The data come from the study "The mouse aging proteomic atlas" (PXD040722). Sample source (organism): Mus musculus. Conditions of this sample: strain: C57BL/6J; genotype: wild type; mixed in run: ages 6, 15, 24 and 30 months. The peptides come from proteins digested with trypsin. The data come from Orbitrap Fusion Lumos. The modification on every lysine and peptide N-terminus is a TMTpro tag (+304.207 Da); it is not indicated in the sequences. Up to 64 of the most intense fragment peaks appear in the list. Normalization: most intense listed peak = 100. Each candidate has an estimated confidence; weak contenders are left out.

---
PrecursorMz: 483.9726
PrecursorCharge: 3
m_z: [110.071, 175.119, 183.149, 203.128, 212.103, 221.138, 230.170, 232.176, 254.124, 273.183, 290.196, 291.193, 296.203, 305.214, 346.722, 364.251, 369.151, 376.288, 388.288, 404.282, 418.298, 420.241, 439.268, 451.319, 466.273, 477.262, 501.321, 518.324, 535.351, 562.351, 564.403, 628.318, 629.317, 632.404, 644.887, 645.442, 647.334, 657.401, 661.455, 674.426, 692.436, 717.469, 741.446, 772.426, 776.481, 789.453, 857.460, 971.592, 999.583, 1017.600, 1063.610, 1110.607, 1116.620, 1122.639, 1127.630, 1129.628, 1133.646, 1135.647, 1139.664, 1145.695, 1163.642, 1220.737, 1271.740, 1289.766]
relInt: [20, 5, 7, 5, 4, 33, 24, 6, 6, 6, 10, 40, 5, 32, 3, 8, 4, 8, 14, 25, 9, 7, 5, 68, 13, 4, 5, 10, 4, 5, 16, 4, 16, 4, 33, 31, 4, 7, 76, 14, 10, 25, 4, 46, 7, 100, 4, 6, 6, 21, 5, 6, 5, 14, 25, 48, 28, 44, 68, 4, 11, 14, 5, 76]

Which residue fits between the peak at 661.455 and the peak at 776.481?
Difference 115.026, in line with aspartate (D) (residue mass 115.027).

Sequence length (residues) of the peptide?
7 residues in total.

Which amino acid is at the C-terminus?
K, lysine.

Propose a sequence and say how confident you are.
1. VNRDPIK	99%

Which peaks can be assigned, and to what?
305.214 whole tag; 376.288 a1; 404.282 b1; 451.319 y1; 518.324 b2; 564.403 y2; 657.401 b3-NH3; 661.455 y3; 674.426 b3; 772.426 b4-NH3; 776.481 y4; 789.453 b4; 971.592 a6; 999.583 b6

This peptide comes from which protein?
Titin (Ttn, A2ASS6), residues 18155 to 18161.

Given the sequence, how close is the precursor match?
The expected m/z is 483.9726, making the error 0.0 ppm.

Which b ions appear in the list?
b1, b2, b3, b4 and b6.

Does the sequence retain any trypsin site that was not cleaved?
Yes, 1: after R3.